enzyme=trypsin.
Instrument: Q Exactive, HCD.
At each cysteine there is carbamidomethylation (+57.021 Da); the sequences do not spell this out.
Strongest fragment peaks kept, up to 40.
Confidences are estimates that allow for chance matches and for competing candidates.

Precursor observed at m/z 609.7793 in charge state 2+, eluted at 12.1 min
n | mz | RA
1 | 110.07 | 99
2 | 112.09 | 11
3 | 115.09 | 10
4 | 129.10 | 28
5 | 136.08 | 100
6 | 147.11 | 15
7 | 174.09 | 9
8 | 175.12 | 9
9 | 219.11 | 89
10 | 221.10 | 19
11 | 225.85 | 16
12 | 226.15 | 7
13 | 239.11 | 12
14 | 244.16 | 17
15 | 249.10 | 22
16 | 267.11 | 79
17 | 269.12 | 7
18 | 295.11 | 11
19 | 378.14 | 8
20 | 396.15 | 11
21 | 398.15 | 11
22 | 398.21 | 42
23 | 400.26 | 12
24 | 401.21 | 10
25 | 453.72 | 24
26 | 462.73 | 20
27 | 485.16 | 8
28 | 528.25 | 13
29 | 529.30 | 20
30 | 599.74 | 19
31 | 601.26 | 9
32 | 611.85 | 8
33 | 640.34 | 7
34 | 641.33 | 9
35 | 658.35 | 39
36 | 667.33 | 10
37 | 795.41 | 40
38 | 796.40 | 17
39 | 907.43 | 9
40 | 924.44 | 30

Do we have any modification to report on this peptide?
No, none.

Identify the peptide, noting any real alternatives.
YMEHEERPK
Estimated confidence: 0.99
Alternatives: none in contention

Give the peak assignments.
110.07,imm. H
112.09,imm. R-NH3
129.10,y1-H2O
136.08,imm. Y
147.11,y1
226.15,y2-H2O
244.16,y2
267.11,a2
295.11,b2
378.14,internal EHE-H2O
396.15,internal EHE
398.15,internal MEH
398.21,y6++
400.26,y3
453.72,y7-H2O++
462.73,y7++
528.25,y8++
529.30,y4
601.26,precursor-NH3++
640.34,y5-H2O
641.33,y5-NH3
658.35,y5
795.41,y6
907.43,y7-NH3
924.44,y7

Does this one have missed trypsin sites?
No, none.

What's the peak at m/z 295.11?
Assignment for m/z 295.11: b2, i.e. the first 2 residues (YM), charge 1+.

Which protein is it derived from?
Heat shock 70 kDa protein 4L (HSPA4L, O95757), residues 692 to 700.